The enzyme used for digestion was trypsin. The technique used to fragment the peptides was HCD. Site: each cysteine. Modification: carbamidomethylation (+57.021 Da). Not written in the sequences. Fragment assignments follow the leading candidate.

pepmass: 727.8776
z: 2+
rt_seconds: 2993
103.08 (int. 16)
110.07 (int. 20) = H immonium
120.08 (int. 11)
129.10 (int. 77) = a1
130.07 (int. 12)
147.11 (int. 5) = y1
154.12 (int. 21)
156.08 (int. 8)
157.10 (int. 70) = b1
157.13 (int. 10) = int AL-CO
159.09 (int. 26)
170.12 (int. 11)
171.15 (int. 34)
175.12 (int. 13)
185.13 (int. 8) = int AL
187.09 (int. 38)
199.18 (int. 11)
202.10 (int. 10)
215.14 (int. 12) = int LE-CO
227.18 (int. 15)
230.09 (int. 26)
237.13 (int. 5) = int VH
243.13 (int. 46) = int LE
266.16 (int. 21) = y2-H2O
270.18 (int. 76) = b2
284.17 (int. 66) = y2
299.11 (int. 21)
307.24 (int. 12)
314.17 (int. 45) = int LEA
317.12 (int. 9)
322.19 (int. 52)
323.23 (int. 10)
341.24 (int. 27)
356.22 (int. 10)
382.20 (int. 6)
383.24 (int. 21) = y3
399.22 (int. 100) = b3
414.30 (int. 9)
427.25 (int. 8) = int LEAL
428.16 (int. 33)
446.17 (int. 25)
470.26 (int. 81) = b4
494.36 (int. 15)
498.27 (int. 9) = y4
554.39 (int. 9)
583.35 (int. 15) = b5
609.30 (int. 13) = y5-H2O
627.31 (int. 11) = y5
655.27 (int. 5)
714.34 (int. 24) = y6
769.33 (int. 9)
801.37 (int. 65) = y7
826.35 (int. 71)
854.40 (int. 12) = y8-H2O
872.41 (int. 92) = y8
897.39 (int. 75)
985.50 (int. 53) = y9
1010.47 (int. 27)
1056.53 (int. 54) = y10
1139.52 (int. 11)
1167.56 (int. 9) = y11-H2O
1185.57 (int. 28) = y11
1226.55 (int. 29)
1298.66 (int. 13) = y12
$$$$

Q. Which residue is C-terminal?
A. Lysine, symbol K.

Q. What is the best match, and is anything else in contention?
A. (+43.01)-ILEALASSEDVHK
Certainty: 90%

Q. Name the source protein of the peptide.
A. Leucyl-cystinyl aminopeptidase (Lnpep, Q8C129), residues 893 to 905.

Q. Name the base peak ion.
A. Ion: b3. m/z: 399.22. Corresponds to the first 3 residues (ILE), charge 1+.

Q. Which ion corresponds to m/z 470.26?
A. Identity of m/z 470.26: b4 - the first 4 residues (ILEA), charge 1+.

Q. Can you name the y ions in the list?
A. y1, y2, y3, y4, y5, y6, y7, y8, y9, y10, y11 and y12.